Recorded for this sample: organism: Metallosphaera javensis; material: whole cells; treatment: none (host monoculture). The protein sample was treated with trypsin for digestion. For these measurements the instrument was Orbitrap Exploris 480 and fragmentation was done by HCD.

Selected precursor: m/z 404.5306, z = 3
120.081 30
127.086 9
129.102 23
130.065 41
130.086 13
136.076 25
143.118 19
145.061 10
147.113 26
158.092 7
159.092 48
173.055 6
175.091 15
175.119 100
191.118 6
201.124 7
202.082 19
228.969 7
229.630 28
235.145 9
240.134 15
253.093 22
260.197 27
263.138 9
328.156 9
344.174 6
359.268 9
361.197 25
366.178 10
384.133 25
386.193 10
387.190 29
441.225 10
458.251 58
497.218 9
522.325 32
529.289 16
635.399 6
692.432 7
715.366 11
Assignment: MDHLWAPWR
Probability correct: 99%
Runners-up: -
Chemical formula: C57H78N16O12S
Monoisotopic mass: 1210.5706 Da
Precursor error: -0.5 ppm
Explained intensity: 47%
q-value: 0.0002
Observed mass: 1210.570 Da
Order not fixed by the main ion series: M1-H3
Peak labels: 158.09 y1-NH3+; 159.09 immonium W; 175.12 y1+; 229.63 y3++; 253.09 int. DH; 344.17 y2-NH3+; 361.20 y2+; 366.18 int. DHL; 384.13 b3+; 441.23 y3-NH3+; 458.25 y3+; 497.22 b4+; 529.29 y4+; 715.37 y5+